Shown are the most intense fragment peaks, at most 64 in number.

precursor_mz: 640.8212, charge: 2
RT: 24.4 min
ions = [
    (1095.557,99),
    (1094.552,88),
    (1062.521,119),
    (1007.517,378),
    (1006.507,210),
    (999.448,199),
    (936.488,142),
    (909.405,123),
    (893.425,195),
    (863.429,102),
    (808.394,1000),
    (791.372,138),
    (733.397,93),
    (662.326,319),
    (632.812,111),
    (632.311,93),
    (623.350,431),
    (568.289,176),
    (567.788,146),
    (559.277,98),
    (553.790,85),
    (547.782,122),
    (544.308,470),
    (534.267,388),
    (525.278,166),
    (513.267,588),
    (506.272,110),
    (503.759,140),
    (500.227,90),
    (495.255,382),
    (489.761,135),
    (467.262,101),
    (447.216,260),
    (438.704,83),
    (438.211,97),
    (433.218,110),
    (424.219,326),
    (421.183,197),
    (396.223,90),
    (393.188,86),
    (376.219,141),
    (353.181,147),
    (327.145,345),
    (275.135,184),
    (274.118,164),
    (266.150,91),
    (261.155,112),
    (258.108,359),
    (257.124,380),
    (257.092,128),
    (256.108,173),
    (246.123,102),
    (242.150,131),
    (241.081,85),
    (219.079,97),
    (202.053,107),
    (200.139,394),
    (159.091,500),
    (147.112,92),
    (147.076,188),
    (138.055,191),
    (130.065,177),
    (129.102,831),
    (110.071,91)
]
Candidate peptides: {"WSAKPADHLQQ": "99%"}
PTMs: none
Molecular formula: C57H85N17O17
Theoretical neutral mass: 1279.6309 Da
Cleavages seen: 8 of 10
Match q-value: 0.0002
Protein match: Multifunctional fusion protein (secD, A0A2A6EEF7)
Location: 350-360
Termini: one end was not made by the enzyme
Residues whose order the peaks leave open: P5-D7
Interpreted peaks: 808.394 y(7) | 159.091 imm(W) | 200.139 int AK | 534.267 int PADHL | 257.124 y(2)-H2O | 1007.517 y(9) | 258.108 y(2)-NH3 | 327.145 b(3)-H2O | 662.326 int PADHLQ | 447.216 b(8)(2+) | 1006.507 b(9) | 421.183 int PADH | 893.425 b(8) | 147.076 y(1) | 275.135 y(2) | 568.289 b(10)(2+) isotope | 256.108 b(2)-H2O | 525.278 y(4) | 274.118 b(2) | 567.788 b(10)(2+) | 936.488 y(8) | 503.759 b(9)(2+) | 791.372 y(7)-NH3 | 242.150 int LQ | 547.782 y(10)(2+) | 632.812 prec-NH3(2+) isotope | 246.123 a(2) | 1095.557 y(10) isotope | 559.277 b(10)-NH3(2+) | 438.211 b(8)-H2O(2+) | 632.311 prec-NH3(2+) | 110.071 imm(H) | 1094.552 y(10) | 438.704 b(8)-NH3(2+)

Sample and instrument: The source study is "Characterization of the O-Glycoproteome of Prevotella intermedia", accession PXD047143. The analysed material came from Prevotella intermedia ATCC 25611 = DSM 20706. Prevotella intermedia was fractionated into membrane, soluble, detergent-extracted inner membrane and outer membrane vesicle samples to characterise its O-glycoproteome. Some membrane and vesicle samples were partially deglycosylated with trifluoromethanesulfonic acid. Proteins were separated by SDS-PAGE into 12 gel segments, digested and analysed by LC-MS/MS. Conditions of this sample: strain: ATCC 25611. Protein cleavage by trypsin. Data were collected on Orbitrap Fusion Lumos.